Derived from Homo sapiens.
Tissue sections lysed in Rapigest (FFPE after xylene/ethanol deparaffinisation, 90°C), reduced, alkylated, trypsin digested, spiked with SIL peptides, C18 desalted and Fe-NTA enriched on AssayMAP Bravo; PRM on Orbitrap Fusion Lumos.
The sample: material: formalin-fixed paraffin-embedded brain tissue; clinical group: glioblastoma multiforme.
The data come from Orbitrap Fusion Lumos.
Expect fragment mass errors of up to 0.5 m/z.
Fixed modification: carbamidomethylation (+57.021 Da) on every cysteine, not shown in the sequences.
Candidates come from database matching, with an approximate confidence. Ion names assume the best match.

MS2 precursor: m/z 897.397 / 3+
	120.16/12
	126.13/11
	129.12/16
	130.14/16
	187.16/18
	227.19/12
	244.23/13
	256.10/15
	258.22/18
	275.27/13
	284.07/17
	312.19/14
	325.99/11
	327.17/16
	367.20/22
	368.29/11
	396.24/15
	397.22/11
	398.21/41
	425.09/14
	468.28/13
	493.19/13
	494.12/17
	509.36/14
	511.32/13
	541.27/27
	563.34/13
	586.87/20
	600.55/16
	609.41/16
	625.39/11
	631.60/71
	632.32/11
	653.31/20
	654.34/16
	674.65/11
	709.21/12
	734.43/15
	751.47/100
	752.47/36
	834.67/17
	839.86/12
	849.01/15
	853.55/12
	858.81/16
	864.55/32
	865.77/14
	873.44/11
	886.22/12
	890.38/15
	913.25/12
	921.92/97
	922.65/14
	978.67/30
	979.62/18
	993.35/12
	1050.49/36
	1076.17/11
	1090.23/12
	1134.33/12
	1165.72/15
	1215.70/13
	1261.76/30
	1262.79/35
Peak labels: 275.27 = y2 +QK | 541.27 = y4 +HE | 751.47 = y6 +PL | 864.55 = y7 +L | 978.67 = y8 +N | 1261.76 = y10 +PW | 631.60 = y10^2+ | 1050.49 = y18^2+ | 312.19 = b3 +SGS[+79.9663] | 129.12 = y1-H2O | 130.14 = y1-NH3 | 258.22 = y2-NH3 | 734.43 = y6-NH3 | 327.17 = b4-H3PO4 | 494.12 = b5-H3PO4 | 284.07 = a3 | 752.47 = y6 isotope | 979.62 = y8 isotope
First choice: SGS[+79.9663]LS[+79.9663]PCPPGDTLPWNLPLHEQK
P(correct): 65%
Not ruled out: S[+79.9663]GSLS[+79.9663]PCPPGDTLPWNLPLHEQK (30%)
Organism: Homo sapiens; Measured neutral mass: 2689.169 Da